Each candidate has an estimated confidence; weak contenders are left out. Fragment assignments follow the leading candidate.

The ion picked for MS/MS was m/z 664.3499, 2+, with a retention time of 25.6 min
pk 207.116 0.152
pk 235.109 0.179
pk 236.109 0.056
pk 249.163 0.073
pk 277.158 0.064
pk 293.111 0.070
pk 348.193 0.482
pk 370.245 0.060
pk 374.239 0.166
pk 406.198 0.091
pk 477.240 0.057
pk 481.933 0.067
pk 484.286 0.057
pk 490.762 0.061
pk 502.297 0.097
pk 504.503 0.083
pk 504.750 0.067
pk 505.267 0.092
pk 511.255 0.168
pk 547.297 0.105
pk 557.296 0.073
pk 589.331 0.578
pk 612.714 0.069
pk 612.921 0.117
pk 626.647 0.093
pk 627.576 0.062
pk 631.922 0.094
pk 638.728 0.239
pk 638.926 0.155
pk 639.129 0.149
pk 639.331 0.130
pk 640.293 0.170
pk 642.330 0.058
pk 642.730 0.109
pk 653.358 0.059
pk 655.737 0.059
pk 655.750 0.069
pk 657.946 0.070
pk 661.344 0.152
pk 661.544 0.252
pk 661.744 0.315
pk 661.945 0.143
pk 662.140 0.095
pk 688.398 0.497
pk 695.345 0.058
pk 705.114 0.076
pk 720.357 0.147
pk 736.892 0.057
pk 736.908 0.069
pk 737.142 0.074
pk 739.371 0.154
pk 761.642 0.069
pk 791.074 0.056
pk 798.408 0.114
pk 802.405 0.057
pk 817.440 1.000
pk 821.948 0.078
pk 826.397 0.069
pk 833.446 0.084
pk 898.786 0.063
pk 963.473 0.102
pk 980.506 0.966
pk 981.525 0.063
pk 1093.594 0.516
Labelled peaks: 374.239 [y3], 502.297 [y4], 589.331 [y5], 688.398 [y6], 817.440 [y7], 980.506 [y8], 490.762 [y8++], 1093.594 [y9], 547.297 [y9++], 235.109 [b2], 348.193 [b3], 511.255 [b4], 640.293 [b5], 739.371 [b6], 826.397 [b7], 484.286 [y4-H2O], 963.473 [y8-NH3], 207.116 [a2], 798.408 [a7], 370.245 [internal QLK], 406.198 [internal LYE], 505.267 [internal LYEV]
Peptide: AYLYEVSQLKN
Conf.: near certain
Also possible: n/a
Mods: none | Chemical formula: C61H94N14O19 | Theoretical neutral mass: 1326.6820 Da | Mass error: +2.5 ppm | Share of listed intensity explained: 59% | Bonds covered: 7 of 10 | Source protein: Cytosolic non-specific dipeptidase (Cndp2, Q9D1A2) | Location: 465-475 | Protein's organism: Mus musculus | Neutral mass: 1326.685 Da | Order not fixed by the main ion series: A1-Y2, L9-N11

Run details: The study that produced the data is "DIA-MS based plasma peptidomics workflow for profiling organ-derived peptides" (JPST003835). The sample analysed here came from Mus musculus. The sample: material: liver; extract: endogenous peptide extract. The peptides went into the measurement without being digested by a protease. Analysis was carried out on timsTOF HT.